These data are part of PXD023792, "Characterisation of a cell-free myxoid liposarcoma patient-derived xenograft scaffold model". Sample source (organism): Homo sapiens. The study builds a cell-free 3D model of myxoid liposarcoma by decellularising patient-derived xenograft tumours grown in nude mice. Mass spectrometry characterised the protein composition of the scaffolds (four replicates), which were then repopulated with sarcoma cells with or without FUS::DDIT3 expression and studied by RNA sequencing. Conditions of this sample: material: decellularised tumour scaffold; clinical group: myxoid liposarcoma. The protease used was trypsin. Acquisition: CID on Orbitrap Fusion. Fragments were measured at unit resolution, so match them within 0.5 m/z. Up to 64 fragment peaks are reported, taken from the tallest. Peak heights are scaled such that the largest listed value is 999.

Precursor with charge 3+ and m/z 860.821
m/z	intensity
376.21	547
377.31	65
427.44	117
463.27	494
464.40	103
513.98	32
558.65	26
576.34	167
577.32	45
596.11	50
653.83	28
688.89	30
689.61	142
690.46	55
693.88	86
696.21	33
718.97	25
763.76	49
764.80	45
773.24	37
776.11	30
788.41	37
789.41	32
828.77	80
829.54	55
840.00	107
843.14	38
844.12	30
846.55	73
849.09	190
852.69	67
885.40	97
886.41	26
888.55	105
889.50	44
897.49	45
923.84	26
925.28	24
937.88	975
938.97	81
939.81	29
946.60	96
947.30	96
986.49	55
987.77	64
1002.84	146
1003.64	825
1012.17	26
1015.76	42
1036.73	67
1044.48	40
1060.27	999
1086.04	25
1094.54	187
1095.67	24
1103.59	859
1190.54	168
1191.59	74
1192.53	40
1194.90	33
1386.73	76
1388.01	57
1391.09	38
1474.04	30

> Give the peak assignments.
mz,ion
376.21,y1+
377.31,y1+ M+1
463.27,y2+
464.40,y2+ M+1
576.34,y3+
577.32,y3+ M+1
689.61,y4+
690.46,y4+ M+1
693.88,b12++
788.41,y5+
846.55,b15++
885.40,b7+
886.41,b7+ M+1
946.60,b17++
986.49,b8+
1002.84,b18++
1036.73,y7+
1094.54,b20-H2O++ or b20-NH3++
1103.59,b20++
1190.54,b10+
1191.59,b10+ M+1
1386.73,b12+

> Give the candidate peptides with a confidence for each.
[TMT6plex]-VSANQGVTGM[Oxidation]PVSAFTVILSK[TMT6plex] (confidence 99%)